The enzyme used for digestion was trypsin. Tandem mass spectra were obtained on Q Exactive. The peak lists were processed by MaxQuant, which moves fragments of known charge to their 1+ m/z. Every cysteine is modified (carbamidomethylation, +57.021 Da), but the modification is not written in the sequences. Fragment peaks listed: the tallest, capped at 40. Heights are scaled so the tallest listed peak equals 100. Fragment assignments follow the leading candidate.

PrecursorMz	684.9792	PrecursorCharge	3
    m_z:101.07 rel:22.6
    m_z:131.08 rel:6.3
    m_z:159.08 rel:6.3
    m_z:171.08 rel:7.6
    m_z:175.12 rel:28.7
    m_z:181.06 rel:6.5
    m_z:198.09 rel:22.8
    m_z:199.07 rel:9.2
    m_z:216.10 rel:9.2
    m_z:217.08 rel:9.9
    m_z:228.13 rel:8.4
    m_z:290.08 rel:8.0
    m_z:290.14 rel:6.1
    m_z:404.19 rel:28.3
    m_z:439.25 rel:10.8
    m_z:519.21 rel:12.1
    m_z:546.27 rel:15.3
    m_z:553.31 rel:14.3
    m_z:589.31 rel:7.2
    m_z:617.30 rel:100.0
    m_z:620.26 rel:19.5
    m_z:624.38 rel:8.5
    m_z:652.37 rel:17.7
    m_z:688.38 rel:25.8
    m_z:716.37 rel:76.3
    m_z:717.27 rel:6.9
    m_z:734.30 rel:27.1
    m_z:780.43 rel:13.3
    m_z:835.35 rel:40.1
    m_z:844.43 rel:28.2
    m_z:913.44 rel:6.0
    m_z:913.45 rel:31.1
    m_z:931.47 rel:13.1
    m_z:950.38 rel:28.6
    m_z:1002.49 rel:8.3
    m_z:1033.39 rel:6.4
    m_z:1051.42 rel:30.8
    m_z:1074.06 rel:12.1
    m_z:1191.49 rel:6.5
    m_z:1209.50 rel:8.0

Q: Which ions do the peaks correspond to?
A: 617.30 (b5); 716.37 (b6); 835.35 (y7); 913.45 (b8-H2O); 1051.42 (y9); 175.12 (y1); 950.38 (y8); 404.19 (y3); 844.43 (b7); 734.30 (y6); 688.38 (a6); 198.09 (QS-H2O internal); 101.07 (Q immonium); 620.26 (y5); 652.37 (b6-CH4SO); 546.27 (b4); 553.31 (b5-CH4SO); 780.43 (b7-CH4SO); 931.47 (b8); 519.21 (y4); 217.08 (TD internal); 199.07 (TD-H2O internal); 216.10 (QS internal); 228.13 (VQ internal); 1002.49 (b9); 1209.50 (y11); 589.31 (a5); 1191.49 (y11-H2O); 131.08 (SA-CO internal); 159.08 (SA internal); 290.14 (y2)

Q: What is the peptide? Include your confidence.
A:
1. M(+15.99)RELAVQSATDTNTDNDR, high, 99%

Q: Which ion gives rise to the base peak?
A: m/z 617.30 is identified as b5, representing the first 5 residues (MRELA), charge 1+.

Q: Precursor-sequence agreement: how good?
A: Taking 684.9799 as the calculated m/z, the error equals -1.0 ppm.